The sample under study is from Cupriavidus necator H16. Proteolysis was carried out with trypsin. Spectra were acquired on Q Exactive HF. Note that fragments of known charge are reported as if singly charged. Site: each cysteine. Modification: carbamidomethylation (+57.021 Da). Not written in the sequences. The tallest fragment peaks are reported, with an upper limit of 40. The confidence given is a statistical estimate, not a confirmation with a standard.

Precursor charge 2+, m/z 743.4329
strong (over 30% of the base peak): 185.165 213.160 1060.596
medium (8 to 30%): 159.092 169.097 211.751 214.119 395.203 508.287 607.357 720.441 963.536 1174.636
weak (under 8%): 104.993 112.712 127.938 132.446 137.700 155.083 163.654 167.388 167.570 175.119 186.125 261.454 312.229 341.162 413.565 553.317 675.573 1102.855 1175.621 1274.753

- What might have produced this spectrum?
  VLVNPGWLVIYGR (confident)

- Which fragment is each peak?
  213.160 b(2)+ | 1060.596 y(9)+ | 185.165 a(2)+ | 720.441 y(6)+ | 159.092 imm. W | 1174.636 y(10)+ | 214.119 VN internal | 395.203 y(3)+ | 607.357 y(5)+ | 508.287 y(4)+ | 963.536 y(8)+ | 341.162 PGW internal | 186.125 VN-CO internal | 175.119 y(1)+ | 312.229 b(3)+ | 553.317 PGWLV internal | 155.083 PG internal

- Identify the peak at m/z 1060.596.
  The ion at m/z 1060.596 is y(9)+, corresponding to the last 9 residues (PGWLVIYGR), charge 1+.

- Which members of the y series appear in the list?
  y1, y3, y4, y5, y6, y8, y9 and y10.

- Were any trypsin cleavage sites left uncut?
  There are none.